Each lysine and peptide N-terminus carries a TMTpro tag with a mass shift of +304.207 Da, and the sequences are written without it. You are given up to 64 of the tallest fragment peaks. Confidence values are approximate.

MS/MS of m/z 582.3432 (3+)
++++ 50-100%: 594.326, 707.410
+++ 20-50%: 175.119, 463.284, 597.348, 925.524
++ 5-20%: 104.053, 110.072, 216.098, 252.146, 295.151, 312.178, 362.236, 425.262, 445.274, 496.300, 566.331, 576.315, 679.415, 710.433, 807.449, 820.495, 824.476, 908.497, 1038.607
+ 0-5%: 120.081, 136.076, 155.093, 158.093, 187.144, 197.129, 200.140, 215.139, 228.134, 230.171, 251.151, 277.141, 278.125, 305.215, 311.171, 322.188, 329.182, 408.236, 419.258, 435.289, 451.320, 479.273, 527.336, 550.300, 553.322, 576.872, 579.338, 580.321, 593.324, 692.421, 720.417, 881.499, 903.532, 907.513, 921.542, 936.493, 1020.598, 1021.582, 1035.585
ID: GTMILTNLTALHR
Certainty: 99%
Molecular formula: C70[13C]7H134N20[15N]2O21S
Calculated mass: 1743.9990 Da
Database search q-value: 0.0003
Source protein: Cytochrome P450 2J5 (Cyp2j5, O54749)
Location: 397-409
Protein's organism: Mus musculus
What each peak is: 104.053 -> imm. M, 110.072 -> imm. H, 158.093 -> y1-NH3, 175.119 -> y1, 187.144 -> internal LT-CO, 197.129 -> internal LT-H2O, 200.140 -> internal NL-CO, 215.139 -> internal LT, 216.098 -> internal TN, 228.134 -> internal NL, 251.151 -> internal LH, 295.151 -> y2-NH3, 305.215 -> tag ion, 311.171 -> internal LTN-H2O, 312.178 -> y2, 322.188 -> internal ALH, 329.182 -> internal LTN, 362.236 -> b1, 408.236 -> y3-NH3, 425.262 -> y3, 435.289 -> a2, 445.274 -> b2-H2O, 463.284 -> b2, 479.273 -> y4-NH3, 496.300 -> y4, 566.331 -> a3, 576.315 -> b3-H2O, 579.338 -> y5-H2O, 580.321 -> y5-NH3, 594.326 -> b3, 597.348 -> y5, 679.415 -> a4, 692.421 -> y6-H2O, 707.410 -> b4, 710.433 -> y6, 807.449 -> y7-NH3, 820.495 -> b5, 824.476 -> y7, 903.532 -> b6-H2O, 907.513 -> y8-H2O, 908.497 -> y8-NH3, 921.542 -> b6, 925.524 -> y8, 1020.598 -> y9-H2O, 1021.582 -> y9-NH3, 1035.585 -> b7, 1038.607 -> y9

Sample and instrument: Taxonomy: Mus musculus. Conditions of this sample: run type: fraction series; material: liver; fraction: 15. Digestion: trypsin. Spectra were acquired by HCD fragmentation; the instrument was Orbitrap Exploris 480.